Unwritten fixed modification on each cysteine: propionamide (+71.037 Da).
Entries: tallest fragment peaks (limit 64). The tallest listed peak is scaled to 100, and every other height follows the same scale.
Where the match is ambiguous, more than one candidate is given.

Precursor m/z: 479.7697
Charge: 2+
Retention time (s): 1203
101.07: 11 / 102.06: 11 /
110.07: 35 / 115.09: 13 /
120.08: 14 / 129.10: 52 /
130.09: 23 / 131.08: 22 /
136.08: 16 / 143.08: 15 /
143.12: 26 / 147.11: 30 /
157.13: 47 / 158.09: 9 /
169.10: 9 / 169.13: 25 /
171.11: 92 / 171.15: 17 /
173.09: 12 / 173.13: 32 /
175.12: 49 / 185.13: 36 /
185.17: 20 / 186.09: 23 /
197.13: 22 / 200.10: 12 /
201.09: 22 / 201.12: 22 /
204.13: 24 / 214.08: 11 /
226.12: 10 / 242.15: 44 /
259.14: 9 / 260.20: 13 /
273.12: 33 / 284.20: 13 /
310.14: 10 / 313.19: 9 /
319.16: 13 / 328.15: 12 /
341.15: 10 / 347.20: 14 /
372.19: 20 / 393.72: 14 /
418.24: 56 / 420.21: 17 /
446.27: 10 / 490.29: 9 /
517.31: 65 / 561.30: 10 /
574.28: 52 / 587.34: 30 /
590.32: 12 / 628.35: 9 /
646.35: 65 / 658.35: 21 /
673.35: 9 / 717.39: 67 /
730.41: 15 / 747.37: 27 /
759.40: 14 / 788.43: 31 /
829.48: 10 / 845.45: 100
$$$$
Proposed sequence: IGAAEALASR - 0.99
Formula: C40H71N13O14
Mass error: +0.5 ppm
Matched intensity: 37%
Measured neutral mass: 957.525 Da
Order taken from the database: L7-S9
Assigned peaks:
175.12 → y1
446.27 → y4
517.31 → y5
646.35 → y6
717.39 → y7
788.43 → y8
845.45 → y9
171.11 → b2
242.15 → b3
313.19 → b4
158.09 → y1-NH3
628.35 → y6-H2O
143.12 → a2
200.10 → int. GAA
102.06 → Imm-E

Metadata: Proteolysis was carried out with trypsin. Instrument: Q Exactive.